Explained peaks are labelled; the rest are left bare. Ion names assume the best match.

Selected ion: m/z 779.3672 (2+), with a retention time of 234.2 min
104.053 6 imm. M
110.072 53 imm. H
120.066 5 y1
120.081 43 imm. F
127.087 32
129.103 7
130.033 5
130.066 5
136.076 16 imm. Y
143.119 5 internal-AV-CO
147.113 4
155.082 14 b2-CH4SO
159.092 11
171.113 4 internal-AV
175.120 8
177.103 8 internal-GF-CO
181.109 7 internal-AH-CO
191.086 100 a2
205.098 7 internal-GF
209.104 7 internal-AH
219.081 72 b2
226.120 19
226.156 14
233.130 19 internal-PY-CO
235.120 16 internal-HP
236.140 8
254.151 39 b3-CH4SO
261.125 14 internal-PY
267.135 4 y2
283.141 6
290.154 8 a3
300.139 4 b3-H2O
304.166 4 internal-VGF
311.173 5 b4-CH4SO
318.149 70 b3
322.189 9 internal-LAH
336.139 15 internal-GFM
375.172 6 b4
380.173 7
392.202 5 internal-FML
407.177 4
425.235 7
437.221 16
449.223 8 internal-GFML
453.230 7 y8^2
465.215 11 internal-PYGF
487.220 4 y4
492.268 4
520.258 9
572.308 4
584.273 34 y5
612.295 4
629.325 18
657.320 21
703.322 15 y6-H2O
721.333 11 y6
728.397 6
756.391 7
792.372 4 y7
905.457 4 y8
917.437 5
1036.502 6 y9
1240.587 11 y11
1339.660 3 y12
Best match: M[+15.9949]AVGFMLAHPYGFT
How sure: 99%
Mods: oxidation on M1
Monoisotopic mass: 1556.7156 Da
Error: +2.7 ppm
Backbone bonds with an ion: 11 of 13
Observed mass: 1556.720 Da
Stretches of unproven order: M1-A2, Y11-G12

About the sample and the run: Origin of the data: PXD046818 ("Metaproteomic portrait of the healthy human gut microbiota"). The sample: organism: human gut metagenome; material: feces; clinical group: healthy. The digesting enzyme was trypsin. Which instrument and fragmentation? orbitrap and HCD.